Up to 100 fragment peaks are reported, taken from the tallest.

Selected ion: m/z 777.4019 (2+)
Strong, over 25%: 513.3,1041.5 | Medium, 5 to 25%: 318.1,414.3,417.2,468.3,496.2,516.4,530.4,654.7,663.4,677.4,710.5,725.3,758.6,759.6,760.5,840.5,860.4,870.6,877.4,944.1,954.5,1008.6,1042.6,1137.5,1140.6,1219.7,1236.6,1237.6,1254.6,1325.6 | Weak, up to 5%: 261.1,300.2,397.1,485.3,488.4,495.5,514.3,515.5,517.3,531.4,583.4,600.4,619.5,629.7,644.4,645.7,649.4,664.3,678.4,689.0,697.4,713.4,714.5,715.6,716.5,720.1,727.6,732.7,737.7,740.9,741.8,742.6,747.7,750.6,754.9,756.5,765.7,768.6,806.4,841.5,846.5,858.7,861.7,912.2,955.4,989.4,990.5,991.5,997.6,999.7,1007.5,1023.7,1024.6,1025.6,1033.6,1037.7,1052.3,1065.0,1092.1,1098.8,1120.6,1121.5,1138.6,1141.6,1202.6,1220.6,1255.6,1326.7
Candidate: DIANVSNYFLVGGGK 99%
PTMs: none; Chemical formula: C70H108N18O22; Calculated mass: 1552.7886 Da; Mass error: +0.4 ppm; Bond coverage: 11 of 14; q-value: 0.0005
Assignments:
261.1 → y3
318.1 → y4
397.1 → b4-NH3
414.3 → b4
417.2 → y5
485.3 → a5
496.2 → b5-NH3
513.3 → b5
514.3 → b5 13C
530.4 → y6
531.4 → y6 13C
600.4 → b6
663.4 → y13²⁺
677.4 → y7
678.4 → y7 13C
840.5 → y8
841.5 → y8 13C
860.4 → b8-NH3
877.4 → b8
954.5 → y9
955.4 → y9 13C
1007.5 → b9-NH3
1041.5 → y10
1042.6 → y10 13C
1120.6 → b10-NH3
1121.5 → b10-NH3 13C
1137.5 → b10
1138.6 → b10 13C
1140.6 → y11
1141.6 → y11 13C
1219.7 → b11-NH3
1220.6 → b11-NH3 13C
1236.6 → b11
1254.6 → y12
1255.6 → y12 13C
1325.6 → y13
1326.7 → y13 13C

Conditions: Protease: trypsin. Instrument: LTQ Orbitrap Velos; fragmentation: CID. Fragments were measured at unit resolution, so match them within 0.5 m/z.